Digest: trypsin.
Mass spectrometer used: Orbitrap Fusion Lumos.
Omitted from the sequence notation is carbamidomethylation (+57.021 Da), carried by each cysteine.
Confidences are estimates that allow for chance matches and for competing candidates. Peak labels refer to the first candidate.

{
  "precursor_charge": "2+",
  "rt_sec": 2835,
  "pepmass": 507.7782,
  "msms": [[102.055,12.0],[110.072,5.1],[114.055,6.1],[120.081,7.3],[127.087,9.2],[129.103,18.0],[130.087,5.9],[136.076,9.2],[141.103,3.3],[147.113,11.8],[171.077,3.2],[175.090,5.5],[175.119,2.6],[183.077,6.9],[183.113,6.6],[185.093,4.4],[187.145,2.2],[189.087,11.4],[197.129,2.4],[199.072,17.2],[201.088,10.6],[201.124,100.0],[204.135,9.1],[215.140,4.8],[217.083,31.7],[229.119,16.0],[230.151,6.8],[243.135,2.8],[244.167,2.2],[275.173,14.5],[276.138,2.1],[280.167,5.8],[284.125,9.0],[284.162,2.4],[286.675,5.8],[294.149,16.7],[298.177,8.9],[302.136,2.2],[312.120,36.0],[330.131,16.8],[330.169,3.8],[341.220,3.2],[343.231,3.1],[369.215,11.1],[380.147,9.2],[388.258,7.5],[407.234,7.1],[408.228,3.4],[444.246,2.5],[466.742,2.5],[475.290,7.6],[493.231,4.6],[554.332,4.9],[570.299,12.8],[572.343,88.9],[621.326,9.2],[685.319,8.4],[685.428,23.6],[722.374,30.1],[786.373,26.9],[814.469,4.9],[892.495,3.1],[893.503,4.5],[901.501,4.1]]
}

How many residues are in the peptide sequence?
Its length is 10 residues.

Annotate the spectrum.
mz,ion
147.113,y1
204.135,y2
275.173,y3
388.258,y4
475.290,y5
572.343,y6
286.675,y6++
685.428,y7
814.469,y8
901.501,y9
114.055,b1
201.088,b2
330.131,b3
129.103,y1-H2O
130.087,y1-NH3
554.332,y6-H2O
183.077,b2-H2O
312.120,b3-H2O
722.374,b7-H2O
302.136,a3
183.113,int. SL-H2O
185.093,int. PS
189.087,int. SE-CO
199.072,int. SE-H2O
201.124,int. SL
215.140,int. EL-CO
217.083,int. SE
243.135,int. EL
280.167,int. LPS-H2O
298.177,int. LPS
330.169,int. SEL
369.215,int. PSLA
102.055,imm E

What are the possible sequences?
[Acetyl]-ASELPSLAGK (confidence 99%)

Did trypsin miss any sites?
Missed cleavages: none.